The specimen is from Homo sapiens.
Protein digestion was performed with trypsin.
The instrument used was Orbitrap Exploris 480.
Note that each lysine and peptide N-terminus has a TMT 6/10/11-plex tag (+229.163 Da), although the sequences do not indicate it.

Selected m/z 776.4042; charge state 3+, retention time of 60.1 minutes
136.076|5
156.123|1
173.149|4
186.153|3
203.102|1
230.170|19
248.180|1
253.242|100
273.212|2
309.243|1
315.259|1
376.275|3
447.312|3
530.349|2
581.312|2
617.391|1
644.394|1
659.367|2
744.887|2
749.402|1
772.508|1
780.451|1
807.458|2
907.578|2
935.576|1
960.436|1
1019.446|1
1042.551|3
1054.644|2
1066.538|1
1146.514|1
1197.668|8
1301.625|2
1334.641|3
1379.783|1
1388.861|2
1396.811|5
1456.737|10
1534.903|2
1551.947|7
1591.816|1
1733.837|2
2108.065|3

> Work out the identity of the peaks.
230.170 intact tag | 1456.737 b9 | 1197.668 b6 | 136.076 imm(Y) | 376.275 y1 | 447.312 y2 | 907.578 a4 | 1733.837 b11 | 530.349 y3-CH4SO | 807.458 y5-CH4SO | 1066.538 y8-CH4SO | 935.576 b4 | 772.508 b3 | 644.394 y4-CH4SO

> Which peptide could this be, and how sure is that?
GQKYFDSGDYNM(ox)AK
How sure: almost certain, 99%

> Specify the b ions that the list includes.
b3, b4, b6, b9 and b11.